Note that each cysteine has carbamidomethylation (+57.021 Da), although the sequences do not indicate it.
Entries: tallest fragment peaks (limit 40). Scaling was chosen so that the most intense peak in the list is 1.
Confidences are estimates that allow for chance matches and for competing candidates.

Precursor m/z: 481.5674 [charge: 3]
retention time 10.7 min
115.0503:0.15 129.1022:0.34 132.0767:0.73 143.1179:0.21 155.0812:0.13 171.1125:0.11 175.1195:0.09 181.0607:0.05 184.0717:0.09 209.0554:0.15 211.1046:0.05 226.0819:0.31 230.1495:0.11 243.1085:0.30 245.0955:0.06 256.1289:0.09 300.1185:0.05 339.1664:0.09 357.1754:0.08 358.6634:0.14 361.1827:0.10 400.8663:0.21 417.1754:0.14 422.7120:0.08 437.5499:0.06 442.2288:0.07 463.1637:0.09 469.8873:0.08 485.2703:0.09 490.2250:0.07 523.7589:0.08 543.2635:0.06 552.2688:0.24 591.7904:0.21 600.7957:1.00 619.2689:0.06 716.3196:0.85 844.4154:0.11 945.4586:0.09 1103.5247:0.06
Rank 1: NQPGTTKPEEGER - 99%
Mods: none | Molecular formula: C58H95N19O24 | Share of listed intensity explained: 64% | Bonds covered: 10 of 12 | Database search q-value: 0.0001 | Source protein: W2 domain-containing protein (Mp_1g04800, A0AAF6ALK0) | Position in protein: 76-88 | Residues whose order the peaks leave open: N1-Q2, G11-E12
What each peak is: 600.7957 y11^2; 716.3196 y6; 226.0819 b2-NH3; 243.1085 b2; 552.2688 y10^2; 400.8663 y11^3; 591.7904 y11-H2O^2; 358.6634 y6^2; 155.0812 int. PG; 844.4154 y7; 230.1495 int. TK; 361.1827 y3; 485.2703 int. PGTTK; 175.1195 y1; 945.4586 y8; 256.1289 int. PGT; 357.1754 int. PGTT; 523.7589 y9^2; 422.7120 y7^2; 490.2250 y4; 543.2635 y10-H2O^2; 619.2689 y5; 1103.5247 y10

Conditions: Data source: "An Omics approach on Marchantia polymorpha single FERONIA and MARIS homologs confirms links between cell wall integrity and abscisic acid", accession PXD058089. Sample species: Marchantia polymorpha. Experimental condition: run type: fraction series; material: thallus with rhizoids; pooled conditions: Tak-1, Tak-2, Mpfer-1, Mpmri-1; extract: strong cation exchange fractionation; fraction: SCX fraction 6. The digest was prepared with trypsin. Data were collected with HCD fragmentation on Q Exactive Plus.